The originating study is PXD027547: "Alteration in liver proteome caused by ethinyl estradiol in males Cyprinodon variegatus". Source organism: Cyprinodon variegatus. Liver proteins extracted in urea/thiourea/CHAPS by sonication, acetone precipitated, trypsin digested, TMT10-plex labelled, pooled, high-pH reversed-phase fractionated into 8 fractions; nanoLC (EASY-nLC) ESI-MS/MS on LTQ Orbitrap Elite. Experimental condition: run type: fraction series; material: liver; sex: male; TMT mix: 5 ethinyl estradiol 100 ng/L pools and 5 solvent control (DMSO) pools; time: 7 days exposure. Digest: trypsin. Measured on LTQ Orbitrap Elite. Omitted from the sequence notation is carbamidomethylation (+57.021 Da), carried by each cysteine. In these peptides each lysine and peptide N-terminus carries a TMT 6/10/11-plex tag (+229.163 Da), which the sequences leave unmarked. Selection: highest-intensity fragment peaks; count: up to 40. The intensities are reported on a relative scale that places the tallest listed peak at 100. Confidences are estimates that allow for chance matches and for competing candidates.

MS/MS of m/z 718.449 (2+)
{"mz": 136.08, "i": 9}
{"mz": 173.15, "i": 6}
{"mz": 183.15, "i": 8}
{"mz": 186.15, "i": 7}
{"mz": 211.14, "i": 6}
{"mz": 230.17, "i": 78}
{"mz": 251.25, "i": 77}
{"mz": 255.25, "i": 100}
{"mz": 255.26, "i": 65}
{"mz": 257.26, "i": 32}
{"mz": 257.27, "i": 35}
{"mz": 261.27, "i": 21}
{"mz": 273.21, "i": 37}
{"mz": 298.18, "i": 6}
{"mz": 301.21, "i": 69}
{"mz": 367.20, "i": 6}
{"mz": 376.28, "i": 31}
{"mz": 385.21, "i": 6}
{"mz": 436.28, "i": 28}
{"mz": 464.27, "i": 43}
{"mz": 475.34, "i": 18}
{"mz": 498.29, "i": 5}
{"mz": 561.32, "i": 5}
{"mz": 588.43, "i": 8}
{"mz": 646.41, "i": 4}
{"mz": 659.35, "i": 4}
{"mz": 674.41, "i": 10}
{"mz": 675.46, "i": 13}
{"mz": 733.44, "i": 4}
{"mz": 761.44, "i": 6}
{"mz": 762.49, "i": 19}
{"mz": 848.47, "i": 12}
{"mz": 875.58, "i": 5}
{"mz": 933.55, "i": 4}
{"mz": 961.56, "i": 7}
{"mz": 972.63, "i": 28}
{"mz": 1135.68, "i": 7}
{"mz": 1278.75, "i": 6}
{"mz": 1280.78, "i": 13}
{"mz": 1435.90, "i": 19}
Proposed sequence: AYPLSSLVK
Reliability: 0.99
Mods: only the fixed ones
Formula: C62[13C]8H116N12[15N]2O17
Theoretical neutral mass: 1434.8852 Da
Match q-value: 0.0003
Source protein: NAD(P)H-hydrate epimerase (APOA1BP, A0A3Q2D7P3)
Position in protein: 95-103
What each peak is: y1 = 376.28, y2 = 475.34, y3 = 588.43, y4 = 675.46, y5 = 762.49, y6 = 875.58, y7 = 972.63, b1 = 301.21, b2 = 464.27, b3 = 561.32, b4 = 674.41, b5 = 761.44, b6 = 848.47, b7 = 961.56, a1 = 273.21, a2 = 436.28, a4 = 646.41, p = 1435.90, internal PL-CO = 183.15, internal PL = 211.14, internal PLS = 298.18, internal PLSS = 385.21, internal PLSSL = 498.29, Imm-Y = 136.08, tag ion = 230.17